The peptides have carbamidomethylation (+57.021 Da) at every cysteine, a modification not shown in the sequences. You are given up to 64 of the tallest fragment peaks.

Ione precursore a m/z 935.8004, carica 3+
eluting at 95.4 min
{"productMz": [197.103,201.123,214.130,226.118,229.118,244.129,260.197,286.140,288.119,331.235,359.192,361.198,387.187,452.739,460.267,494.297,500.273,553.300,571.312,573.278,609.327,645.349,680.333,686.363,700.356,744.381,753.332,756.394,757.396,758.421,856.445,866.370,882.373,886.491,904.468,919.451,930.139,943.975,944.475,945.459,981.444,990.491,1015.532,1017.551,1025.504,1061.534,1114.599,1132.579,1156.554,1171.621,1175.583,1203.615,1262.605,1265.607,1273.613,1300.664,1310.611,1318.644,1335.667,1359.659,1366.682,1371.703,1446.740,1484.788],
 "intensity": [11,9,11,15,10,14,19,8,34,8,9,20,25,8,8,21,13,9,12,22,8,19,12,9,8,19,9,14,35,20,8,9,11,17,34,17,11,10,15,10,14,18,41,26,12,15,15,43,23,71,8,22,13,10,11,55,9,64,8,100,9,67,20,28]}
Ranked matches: no peptide assigned

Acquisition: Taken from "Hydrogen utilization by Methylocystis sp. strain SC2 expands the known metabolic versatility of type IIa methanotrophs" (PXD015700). Source species: Methylocystis hydrogenophila. Recorded for this sample: strain: SC2; material: cells. Proteolysis: trypsin. Measurements were performed with Q Exactive as the instrument.